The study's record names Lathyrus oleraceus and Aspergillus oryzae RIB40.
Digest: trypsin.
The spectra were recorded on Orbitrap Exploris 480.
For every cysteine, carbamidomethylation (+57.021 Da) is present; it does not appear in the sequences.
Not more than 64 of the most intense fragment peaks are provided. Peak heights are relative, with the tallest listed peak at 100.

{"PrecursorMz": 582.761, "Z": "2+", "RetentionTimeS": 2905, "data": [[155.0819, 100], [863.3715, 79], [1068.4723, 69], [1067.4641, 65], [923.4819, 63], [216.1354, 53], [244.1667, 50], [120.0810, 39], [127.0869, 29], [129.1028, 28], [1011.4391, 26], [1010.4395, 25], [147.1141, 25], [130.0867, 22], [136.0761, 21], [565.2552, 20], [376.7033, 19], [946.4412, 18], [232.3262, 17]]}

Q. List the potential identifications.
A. PGFGEWCSPK
Match probability: 0.99
Close rivals: n/a

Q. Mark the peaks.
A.
F immonium: 120.0810
a2: 127.0869
y1-H2O: 129.1028
y1-NH3: 130.0867
y1: 147.1141
b2: 155.0819
y2: 244.1667
y7: 863.3715
y8: 1010.4395
y8 isotope: 1011.4391
y9: 1067.4641
y9 isotope: 1068.4723